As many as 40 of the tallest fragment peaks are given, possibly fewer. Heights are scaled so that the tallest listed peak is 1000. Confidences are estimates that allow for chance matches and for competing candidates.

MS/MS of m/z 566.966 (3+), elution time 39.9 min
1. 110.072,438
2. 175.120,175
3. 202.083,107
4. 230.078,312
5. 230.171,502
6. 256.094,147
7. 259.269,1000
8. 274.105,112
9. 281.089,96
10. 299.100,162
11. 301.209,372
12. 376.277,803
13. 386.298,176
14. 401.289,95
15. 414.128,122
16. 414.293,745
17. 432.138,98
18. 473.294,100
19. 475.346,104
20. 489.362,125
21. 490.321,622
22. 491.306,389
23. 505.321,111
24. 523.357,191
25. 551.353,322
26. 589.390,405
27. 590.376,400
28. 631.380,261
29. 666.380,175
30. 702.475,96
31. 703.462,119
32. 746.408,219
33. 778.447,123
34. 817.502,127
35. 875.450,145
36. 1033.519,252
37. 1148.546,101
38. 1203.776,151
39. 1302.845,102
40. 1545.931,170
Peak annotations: 175.120 is y1; 401.289 is y3; 631.380 is y5; 746.408 is y6; 875.450 is y7; 1033.519 is y9; 1148.546 is y10; 301.209 is b1; 414.293 is b2; 551.353 is b3; 666.380 is b4; 386.298 is a2; 523.357 is a3; 256.094 is int. N(+0.98)GT-18; 274.105 is int. N(+0.98)GT; 110.072 is immonium H; 230.171 is cleaved tag
Top hit: (+229.16)-AIHN(+0.98)GTEDTEIIR
Confidence: secure, 99%
Elemental formula: C69[13C]4H120N19[15N]O26
Theoretical neutral mass: 1697.8787 Da
Matched intensity: 43%
Bond coverage: 9 of 12
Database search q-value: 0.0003
Protein match: Uncharacterized HTH-type transcriptional regulator YdhC (ydhC, O05494)
Protein positions: 122-134
Measured neutral mass: 1697.876 Da
Order not fixed by the main ion series: G5-T6, T9-E10

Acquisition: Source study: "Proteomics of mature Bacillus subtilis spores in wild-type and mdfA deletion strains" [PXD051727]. Sample: Bacillus subtilis PY79. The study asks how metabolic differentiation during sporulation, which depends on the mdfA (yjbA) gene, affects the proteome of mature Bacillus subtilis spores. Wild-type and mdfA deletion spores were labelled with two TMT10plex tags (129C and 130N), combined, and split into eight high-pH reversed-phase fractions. The sample: strain: PY79; material: mature spores; extract: high pH reversed-phase peptide fraction; fraction: 1. The digesting enzyme was trypsin. Spectrometer: Orbitrap Fusion.